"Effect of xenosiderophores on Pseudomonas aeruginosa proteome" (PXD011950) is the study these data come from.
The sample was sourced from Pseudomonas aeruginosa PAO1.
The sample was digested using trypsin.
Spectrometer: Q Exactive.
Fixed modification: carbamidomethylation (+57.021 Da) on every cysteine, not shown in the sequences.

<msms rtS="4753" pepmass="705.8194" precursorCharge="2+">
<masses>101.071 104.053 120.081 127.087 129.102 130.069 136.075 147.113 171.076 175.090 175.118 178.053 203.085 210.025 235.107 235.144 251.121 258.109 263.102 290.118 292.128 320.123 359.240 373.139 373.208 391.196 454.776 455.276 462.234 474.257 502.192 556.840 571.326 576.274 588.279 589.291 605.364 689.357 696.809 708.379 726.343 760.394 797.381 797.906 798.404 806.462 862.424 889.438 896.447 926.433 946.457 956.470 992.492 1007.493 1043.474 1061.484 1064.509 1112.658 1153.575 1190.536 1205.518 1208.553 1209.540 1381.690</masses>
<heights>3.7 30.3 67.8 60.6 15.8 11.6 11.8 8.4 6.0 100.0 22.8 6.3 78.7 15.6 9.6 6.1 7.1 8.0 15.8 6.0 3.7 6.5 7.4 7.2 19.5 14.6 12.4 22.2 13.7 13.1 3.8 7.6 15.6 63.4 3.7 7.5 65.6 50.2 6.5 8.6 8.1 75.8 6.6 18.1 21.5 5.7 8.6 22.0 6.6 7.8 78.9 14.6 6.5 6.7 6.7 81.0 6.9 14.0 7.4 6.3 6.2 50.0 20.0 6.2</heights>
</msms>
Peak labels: y1 +R = 175.118 | y3 +SE = 391.196 | y4 +A = 462.234 | y5 +N = 576.274 | y6 +I = 689.357 | y7 +A = 760.394 | y8 +E = 889.438 | y9 +G = 946.457 | y10 +D = 1061.484 | y11 +F = 1208.553 | b2 +AM = 203.085 | y10-H2O = 1043.474 | y11-H2O = 1190.536 | a2 = 175.090 | precursor-H2O++ = 696.809 | FD-CO internal = 235.107 | GEA internal = 258.109 | FD internal = 263.102 | FDG internal = 320.123 | imm M = 104.053 | imm F = 120.081
Best match: AMFDGEAINASER
Match probability: 99%
Modified residues: none
Formula: C58H91N17O22S
Calculated monoisotopic mass: 1409.6245 Da
Precursor error: -0.2 ppm
Bonds covered: 10 of 12
Taxon: Pseudomonas aeruginosa
Measured neutral mass: 1409.624 Da
Order not shown by the fragments: A1-M2, S11-E12